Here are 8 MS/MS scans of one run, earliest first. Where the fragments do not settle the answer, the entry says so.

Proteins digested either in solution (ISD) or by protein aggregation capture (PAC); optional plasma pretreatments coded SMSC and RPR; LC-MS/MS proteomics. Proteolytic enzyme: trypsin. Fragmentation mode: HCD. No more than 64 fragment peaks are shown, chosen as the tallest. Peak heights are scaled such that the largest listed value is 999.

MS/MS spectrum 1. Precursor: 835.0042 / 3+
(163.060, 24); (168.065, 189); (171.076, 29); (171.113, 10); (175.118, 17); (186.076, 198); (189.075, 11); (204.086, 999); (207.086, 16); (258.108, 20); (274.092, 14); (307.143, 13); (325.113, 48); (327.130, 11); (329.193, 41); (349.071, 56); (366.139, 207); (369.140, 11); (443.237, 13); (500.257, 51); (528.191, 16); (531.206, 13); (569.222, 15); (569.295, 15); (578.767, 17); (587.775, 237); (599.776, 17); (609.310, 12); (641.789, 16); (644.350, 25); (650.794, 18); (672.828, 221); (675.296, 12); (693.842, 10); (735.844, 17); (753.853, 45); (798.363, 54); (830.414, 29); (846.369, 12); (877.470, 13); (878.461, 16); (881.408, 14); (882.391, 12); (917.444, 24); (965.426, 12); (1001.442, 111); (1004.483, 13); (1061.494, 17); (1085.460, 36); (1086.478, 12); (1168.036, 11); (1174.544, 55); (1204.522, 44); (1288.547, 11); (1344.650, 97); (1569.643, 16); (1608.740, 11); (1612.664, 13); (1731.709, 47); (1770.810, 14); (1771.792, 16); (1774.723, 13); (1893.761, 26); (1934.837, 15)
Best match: no reliable match

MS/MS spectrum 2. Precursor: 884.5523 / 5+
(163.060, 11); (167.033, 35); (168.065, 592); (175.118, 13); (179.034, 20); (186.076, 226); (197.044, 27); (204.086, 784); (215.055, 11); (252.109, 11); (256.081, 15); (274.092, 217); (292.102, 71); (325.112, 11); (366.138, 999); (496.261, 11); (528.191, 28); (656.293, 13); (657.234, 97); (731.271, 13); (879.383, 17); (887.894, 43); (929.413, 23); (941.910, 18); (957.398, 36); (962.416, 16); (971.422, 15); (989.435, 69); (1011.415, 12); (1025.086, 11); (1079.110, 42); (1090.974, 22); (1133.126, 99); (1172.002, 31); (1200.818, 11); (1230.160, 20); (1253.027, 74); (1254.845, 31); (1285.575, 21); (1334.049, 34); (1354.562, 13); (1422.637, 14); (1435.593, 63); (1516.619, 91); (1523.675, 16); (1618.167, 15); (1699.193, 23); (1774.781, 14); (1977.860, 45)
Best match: N[Glycan:HexNAc6Hex7NeuAc1]HTHGAC[Carbamidomethyl]LVEC[Carbamidomethyl]PSHR, 90%
PTMs: an N-glycan of composition HexNAc6Hex7NeuAc1 on N1, carbamidomethylation on C7 and carbamidomethylation on C11
Elemental formula: C172H276N34O96S2
Residues the ladder does not order: N1-H2, G5-E10, P12-H14
Fragment ions: 168.065 [HexNAc-2H2O oxonium], 175.118 [y1], 186.076 [HexNAc-H2O oxonium], 204.086 [HexNAc oxonium], 252.109 [b2], 274.092 [NeuAc-H2O oxonium], 292.102 [NeuAc oxonium], 366.138 [HexHexNAc oxonium], 496.261 [y4], 528.191 [Hex2HexNAc oxonium], 656.293 [y5], 657.234 [HexHexNAcNeuAc oxonium], 887.894 [Y0²⁺], 989.435 [Y1²⁺], 1090.974 [Y2²⁺], 1172.002 [Y3²⁺], 1253.027 [Y4²⁺], 1285.575 [y11], 1334.049 [Y5²⁺], 1422.637 [y12], 1523.675 [y13], 1774.781 [Y0], 1977.860 [Y1]

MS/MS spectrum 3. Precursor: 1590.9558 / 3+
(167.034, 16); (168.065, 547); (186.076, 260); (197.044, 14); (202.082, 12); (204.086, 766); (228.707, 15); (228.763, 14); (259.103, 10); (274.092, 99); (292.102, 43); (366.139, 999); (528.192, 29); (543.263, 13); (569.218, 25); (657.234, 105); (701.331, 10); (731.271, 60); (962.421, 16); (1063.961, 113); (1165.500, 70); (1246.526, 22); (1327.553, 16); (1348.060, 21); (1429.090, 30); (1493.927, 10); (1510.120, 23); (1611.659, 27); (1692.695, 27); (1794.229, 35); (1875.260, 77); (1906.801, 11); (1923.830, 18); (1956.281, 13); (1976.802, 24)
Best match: NSGLYTC[Carbamidomethyl]QAN[Glycan:HexNAc7Hex7NeuAc1]NSASGHSR, 90%
PTMs: carbamidomethylation on C7 and an N-glycan of composition HexNAc7Hex7NeuAc1 on N10
Elemental formula: C184H296N36O108S
Residues the ladder does not order: N1-S2, L4-N11, S12-A13, S14-R18
Fragment ions: 168.065 [HexNAc-2H2O oxonium], 186.076 [HexNAc-H2O oxonium], 202.082 [b2], 204.086 [HexNAc oxonium], 259.103 [b3], 274.092 [NeuAc-H2O oxonium], 292.102 [NeuAc oxonium], 366.139 [HexHexNAc oxonium], 528.192 [Hex2HexNAc oxonium], 543.263 [y5], 657.234 [HexHexNAcNeuAc oxonium], 701.331 [y7], 962.421 [Y0²⁺], 1063.961 [Y1²⁺], 1165.500 [Y2²⁺], 1246.526 [Y3²⁺], 1327.553 [Y4²⁺], 1923.830 [Y0]

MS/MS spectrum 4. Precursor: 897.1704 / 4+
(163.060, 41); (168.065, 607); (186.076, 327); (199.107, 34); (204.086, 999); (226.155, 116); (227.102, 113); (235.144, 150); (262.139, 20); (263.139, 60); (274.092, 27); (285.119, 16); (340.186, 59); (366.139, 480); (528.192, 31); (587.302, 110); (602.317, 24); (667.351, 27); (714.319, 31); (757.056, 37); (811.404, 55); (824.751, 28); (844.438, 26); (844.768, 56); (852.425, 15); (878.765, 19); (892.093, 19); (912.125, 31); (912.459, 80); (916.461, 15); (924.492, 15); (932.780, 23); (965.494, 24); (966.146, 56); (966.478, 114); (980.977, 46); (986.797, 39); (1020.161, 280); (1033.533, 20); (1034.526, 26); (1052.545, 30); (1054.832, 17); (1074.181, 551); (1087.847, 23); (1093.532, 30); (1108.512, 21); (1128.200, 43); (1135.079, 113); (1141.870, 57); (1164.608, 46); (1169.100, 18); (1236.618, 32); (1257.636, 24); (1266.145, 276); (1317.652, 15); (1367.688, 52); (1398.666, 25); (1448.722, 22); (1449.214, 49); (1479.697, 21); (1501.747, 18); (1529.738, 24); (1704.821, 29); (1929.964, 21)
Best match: VYPELPKPSISSN[Glycan:HexNAc3Hex4]NSKPVEDK, 90%
PTMs: an N-glycan of composition HexNAc3Hex4 on N13
Elemental formula: C151H245N29O70
Residues the ladder does not order: V1-Y2, P3-L5, P6-K7, P8-S9, I10-K16, P17-E19, D20-K21
Fragment ions: 168.065 [HexNAc-2H2O oxonium], 186.076 [HexNAc-H2O oxonium], 199.107 [PE-CO internal], 204.086 [HexNAc oxonium], 226.155 [PK internal], 227.102 [PE internal], 235.144 [a2], 262.139 [y2], 263.139 [b2], 340.186 [PEL internal], 366.139 [HexHexNAc oxonium], 528.192 [Hex2HexNAc oxonium], 587.302 [y5], 602.317 [b5], 844.438 [Y1³⁺], 844.768 [Y1³⁺ 13C], 912.125 [Y2³⁺], 912.459 [Y2³⁺ 13C], 966.146 [Y3³⁺], 966.478 [Y3³⁺ 13C], 1020.161 [Y4³⁺], 1033.533 [y19²⁺], 1074.181 [Y5³⁺], 1164.608 [Y0²⁺], 1266.145 [Y1²⁺], 1317.652 [y12], 1367.688 [Y2²⁺], 1448.722 [Y3²⁺], 1449.214 [Y3²⁺ 13C], 1501.747 [y14], 1529.738 [Y4²⁺]

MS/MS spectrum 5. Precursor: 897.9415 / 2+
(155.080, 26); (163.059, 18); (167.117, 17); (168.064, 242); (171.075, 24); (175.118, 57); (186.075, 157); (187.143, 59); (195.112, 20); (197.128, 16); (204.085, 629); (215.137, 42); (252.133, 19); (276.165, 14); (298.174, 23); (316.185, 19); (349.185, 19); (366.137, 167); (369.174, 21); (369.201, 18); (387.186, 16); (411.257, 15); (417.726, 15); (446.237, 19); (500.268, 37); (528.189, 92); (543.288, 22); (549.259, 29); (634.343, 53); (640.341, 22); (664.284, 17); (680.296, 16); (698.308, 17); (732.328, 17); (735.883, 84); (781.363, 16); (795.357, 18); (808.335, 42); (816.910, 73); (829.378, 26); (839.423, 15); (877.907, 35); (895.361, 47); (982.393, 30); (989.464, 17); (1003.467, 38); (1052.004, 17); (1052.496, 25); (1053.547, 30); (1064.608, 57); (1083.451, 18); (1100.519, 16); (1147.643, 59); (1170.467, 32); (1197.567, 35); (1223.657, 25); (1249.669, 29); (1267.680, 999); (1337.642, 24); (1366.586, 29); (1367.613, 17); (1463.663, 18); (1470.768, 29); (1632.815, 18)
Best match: TLTLFN[Glycan:HexNAc2Hex2]VTR, 90%
PTMs: an N-glycan of composition HexNAc2Hex2 on N6
Elemental formula: C76H127N15O34
Residues the ladder does not order: T1-L2, L4-V7
Fragment ions: 168.064 [HexNAc-2H2O oxonium], 175.118 [y1], 186.075 [HexNAc-H2O oxonium], 187.143 [a2], 197.128 [b2-H2O], 204.085 [HexNAc oxonium], 215.137 [b2], 276.165 [y2], 298.174 [b3-H2O], 316.185 [b3], 366.137 [HexHexNAc oxonium], 411.257 [b4-H2O], 528.189 [Hex2HexNAc oxonium], 634.343 [Y1²⁺], 735.883 [Y2²⁺], 816.910 [Y3²⁺], 1064.608 [Y0], 1267.680 [Y1], 1470.768 [Y2], 1632.815 [Y3]

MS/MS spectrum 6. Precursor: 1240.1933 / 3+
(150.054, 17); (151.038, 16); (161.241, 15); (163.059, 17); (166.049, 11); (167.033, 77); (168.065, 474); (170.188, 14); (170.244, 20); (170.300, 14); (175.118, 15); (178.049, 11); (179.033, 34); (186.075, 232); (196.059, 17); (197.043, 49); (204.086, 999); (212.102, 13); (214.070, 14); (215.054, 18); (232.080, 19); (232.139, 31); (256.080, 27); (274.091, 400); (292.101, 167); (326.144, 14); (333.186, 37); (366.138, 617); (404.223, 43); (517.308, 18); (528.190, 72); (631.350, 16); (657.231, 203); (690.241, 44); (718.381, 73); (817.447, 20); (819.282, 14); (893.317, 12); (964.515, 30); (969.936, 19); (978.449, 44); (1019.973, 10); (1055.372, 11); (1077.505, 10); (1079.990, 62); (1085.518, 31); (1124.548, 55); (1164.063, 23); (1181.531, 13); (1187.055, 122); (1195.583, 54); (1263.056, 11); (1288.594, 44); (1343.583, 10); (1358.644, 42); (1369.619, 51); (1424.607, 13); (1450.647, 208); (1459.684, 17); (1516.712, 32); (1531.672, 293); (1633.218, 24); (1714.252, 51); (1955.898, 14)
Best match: ITPNNN[Glycan:HexNAc3Hex4NeuAc1]GTYAC[Carbamidomethyl]FVSNLATGR, 90%
PTMs: an N-glycan of composition HexNAc3Hex4NeuAc1 on N6 and carbamidomethylation on C11
Elemental formula: C151H240N32O74S
Residues the ladder does not order: I1-T2, P3-N6
Fragment ions: 168.065 [HexNAc-2H2O oxonium], 175.118 [y1], 186.075 [HexNAc-H2O oxonium], 204.086 [HexNAc oxonium], 212.102 [PN internal], 232.139 [y2], 274.091 [NeuAc-H2O oxonium], 292.101 [NeuAc oxonium], 326.144 [PNN internal], 333.186 [y3], 366.138 [HexHexNAc oxonium], 404.223 [y4], 517.308 [y5], 528.190 [Hex2HexNAc oxonium], 631.350 [y6], 657.231 [HexHexNAcNeuAc oxonium], 718.381 [y7], 817.447 [y8], 964.515 [y9], 969.936 [y18-NH3²⁺], 978.449 [y18²⁺], 1019.973 [y19-H2O²⁺], 1085.518 [Y0²⁺], 1124.548 [y10], 1187.055 [Y1²⁺], 1195.583 [y11], 1288.594 [Y2²⁺], 1358.644 [y12], 1369.619 [Y3²⁺], 1450.647 [Y4²⁺], 1459.684 [y13], 1516.712 [y14], 1531.672 [Y5²⁺], 1955.898 [y18]

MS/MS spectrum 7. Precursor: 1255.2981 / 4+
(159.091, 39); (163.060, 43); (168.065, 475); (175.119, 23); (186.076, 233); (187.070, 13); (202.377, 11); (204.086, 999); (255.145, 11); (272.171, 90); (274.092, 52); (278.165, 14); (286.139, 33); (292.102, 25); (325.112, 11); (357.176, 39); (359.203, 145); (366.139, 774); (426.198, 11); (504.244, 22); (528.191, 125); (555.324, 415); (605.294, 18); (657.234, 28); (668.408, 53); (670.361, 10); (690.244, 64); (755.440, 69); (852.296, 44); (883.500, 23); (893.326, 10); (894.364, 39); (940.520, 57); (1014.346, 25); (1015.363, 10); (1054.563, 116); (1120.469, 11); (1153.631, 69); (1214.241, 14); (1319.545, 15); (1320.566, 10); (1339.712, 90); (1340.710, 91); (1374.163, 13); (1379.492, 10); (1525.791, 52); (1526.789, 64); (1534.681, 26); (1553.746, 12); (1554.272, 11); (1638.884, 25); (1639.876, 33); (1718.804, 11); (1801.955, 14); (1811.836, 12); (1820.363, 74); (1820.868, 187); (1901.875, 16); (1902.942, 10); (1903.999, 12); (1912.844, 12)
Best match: DAVAFTC[Carbamidomethyl]EPEAQNTTYLWWVNGQSLPVSPR carrying about 1582 Da of N-glycan of unsettled composition, 90%
Fragment ions: 159.091 [immonium W], 168.065 [HexNAc-2H2O oxonium], 175.119 [y1], 186.076 [HexNAc-H2O oxonium], 187.070 [b2], 204.086 [HexNAc oxonium], 255.145 [y2-NH3], 272.171 [y2], 278.165 [y5²⁺], 286.139 [b3], 357.176 [b4], 359.203 [y3], 366.139 [HexHexNAc oxonium], 426.198 [PEAQ internal], 504.244 [b5], 528.191 [Hex2HexNAc oxonium], 555.324 [y5], 605.294 [b6], 668.408 [y6], 670.361 [y12²⁺], 755.440 [y7], 883.500 [y8], 894.364 [b8], 940.520 [y9], 1054.563 [y10], 1120.469 [b10], 1153.631 [y11], 1319.545 [b12], 1339.712 [y12], 1340.710 [y12 13C], 1525.791 [y13], 1526.789 [y13 13C], 1638.884 [y14], 1639.876 [y14 13C], 1718.804 [Y0²⁺], 1820.363 [Y1²⁺], 1820.868 [Y1²⁺ 13C]

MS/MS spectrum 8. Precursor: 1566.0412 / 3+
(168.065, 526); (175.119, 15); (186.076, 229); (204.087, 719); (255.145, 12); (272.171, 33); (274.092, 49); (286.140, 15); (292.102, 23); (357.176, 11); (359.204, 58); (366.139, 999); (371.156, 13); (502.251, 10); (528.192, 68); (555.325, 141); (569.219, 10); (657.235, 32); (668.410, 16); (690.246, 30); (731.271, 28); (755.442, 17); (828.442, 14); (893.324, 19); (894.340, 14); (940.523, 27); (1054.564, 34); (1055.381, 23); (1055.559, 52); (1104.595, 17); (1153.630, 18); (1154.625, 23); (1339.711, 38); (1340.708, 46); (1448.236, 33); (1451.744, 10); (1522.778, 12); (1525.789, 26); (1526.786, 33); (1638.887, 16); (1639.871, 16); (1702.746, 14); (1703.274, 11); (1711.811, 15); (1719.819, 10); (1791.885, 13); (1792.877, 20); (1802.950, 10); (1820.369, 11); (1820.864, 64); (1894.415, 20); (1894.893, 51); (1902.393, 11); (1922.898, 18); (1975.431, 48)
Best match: no reliable match